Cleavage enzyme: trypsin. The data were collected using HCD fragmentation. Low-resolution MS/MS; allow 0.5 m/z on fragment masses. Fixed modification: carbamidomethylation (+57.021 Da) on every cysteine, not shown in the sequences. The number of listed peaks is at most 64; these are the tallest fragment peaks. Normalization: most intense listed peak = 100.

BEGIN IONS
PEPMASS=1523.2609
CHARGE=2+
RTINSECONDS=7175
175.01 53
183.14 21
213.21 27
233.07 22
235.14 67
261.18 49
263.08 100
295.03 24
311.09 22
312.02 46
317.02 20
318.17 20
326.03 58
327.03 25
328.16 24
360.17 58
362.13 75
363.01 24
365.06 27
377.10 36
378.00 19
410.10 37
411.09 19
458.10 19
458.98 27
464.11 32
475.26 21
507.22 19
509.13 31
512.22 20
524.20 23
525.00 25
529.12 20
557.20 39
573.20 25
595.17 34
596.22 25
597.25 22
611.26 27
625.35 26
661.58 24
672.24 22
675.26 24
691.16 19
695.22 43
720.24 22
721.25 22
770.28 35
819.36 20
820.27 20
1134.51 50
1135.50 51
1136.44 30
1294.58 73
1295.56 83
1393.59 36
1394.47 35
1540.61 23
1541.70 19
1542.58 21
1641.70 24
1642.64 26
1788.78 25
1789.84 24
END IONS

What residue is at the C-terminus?
That is arginine (R).

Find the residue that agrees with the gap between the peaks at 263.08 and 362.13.
The gap equals 99.05 and corresponds to valine (V), which has a residue mass of 99.07.

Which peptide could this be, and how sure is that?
{"YVVLFFYPLDFTFVCPTEIVAFSDR": "99%"}

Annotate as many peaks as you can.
{"y1": 175.01, "y3": 377.10, "y4": 524.20, "y5": 595.17, "y10": 1134.51, "y11": 1294.58, "y12": 1393.59, "y13": 1540.61, "y14": 1641.70, "y15": 1788.78, "b2": 263.08, "b3": 362.13, "b4": 475.26, "y4-NH3": 507.22, "a2": 235.14, "b3 13C": 363.01, "y12 13C": 1394.47, "y13 13C": 1541.70, "y14 13C": 1642.64, "y15 13C": 1789.84}

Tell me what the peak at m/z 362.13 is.
Peak m/z 362.13 -> b3: the first 3 residues (YVV), charge 1+.

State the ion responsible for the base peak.
Peak m/z 263.08 -> b2: the first 2 residues (YV), charge 1+.

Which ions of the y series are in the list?
y1, y3, y4, y5, y10, y11, y12, y13, y14 and y15.